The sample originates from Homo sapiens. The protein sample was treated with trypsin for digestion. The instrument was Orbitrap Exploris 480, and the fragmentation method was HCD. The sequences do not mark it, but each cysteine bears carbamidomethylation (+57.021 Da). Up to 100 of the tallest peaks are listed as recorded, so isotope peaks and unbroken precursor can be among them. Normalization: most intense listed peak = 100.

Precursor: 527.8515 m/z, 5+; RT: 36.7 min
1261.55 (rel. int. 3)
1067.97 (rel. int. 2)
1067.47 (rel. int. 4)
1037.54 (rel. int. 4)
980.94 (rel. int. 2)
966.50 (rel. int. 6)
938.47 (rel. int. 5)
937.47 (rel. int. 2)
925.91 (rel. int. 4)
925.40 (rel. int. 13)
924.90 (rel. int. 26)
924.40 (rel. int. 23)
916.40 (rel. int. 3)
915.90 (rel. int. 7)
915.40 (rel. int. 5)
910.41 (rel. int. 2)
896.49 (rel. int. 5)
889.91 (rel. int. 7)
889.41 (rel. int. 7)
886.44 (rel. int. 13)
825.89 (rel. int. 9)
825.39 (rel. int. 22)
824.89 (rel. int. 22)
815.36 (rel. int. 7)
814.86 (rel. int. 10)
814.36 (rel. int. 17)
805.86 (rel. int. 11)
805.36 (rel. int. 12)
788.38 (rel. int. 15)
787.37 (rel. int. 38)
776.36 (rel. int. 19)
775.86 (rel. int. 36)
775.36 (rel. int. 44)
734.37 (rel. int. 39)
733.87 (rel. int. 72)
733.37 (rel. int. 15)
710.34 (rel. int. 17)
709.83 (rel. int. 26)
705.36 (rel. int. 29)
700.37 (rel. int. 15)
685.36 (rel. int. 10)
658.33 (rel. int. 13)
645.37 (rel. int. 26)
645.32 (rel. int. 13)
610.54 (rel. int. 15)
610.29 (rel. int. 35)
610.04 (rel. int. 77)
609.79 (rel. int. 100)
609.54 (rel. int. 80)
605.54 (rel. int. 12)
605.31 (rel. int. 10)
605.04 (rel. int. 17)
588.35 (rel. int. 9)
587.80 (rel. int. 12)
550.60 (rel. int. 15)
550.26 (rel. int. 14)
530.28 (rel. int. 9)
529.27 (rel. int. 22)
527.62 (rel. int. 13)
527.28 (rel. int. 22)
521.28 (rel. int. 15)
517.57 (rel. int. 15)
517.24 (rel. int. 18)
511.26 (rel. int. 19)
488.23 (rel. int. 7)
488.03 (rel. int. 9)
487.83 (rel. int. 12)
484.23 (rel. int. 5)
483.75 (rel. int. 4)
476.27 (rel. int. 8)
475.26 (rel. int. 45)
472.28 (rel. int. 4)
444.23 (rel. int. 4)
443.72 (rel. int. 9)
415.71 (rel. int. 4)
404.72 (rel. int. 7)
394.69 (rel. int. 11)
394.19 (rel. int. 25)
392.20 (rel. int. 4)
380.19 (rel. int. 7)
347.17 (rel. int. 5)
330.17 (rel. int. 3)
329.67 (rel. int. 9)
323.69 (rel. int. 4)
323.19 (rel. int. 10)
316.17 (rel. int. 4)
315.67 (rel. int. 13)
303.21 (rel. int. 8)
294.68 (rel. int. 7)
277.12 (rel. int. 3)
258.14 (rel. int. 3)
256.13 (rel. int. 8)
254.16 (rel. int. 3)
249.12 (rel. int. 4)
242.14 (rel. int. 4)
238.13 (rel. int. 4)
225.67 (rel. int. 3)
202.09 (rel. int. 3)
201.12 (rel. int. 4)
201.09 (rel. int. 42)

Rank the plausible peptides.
{"AEPRQEFEVMEDHAGTYGLGDRK": 0.99}

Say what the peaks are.
201.09: b2 | 202.09: b2 13C | 238.13: y4^2 | 294.68: y5^2 | 303.21: y2 | 323.19: y6^2 | 323.69: y6^2 13C | 347.17: b6-18^2 | 392.20: y11^3 | 404.72: y7^2 | 475.26: y4 | 476.27: y4 13C | 483.75: y9^2 | 487.83: y21^5 | 488.03: y21^5 13C | 488.23: y21^5 13C2 | 511.26: int(EPRQ) | 517.24: y14^3 | 517.57: y14^3 13C | 550.26: y15^3 | 550.60: y15^3 13C | 587.80: y11^2 | 588.35: y5 | 645.32: y12^2 | 645.37: y6 | 658.33: int(PRQEF) | 709.83: y13^2 | 710.34: y13^2 13C | 775.36: y14^2 | 775.86: y14^2 13C | 776.36: y14^2 13C2 | 787.37: int(PRQEFE) | 788.38: int(PRQEFE) 13C | 824.89: y15^2 | 825.39: y15^2 13C | 825.89: y15^2 13C2 | 889.41: y16^2 | 889.91: y16^2 13C | 966.50: y9 | 1037.54: y10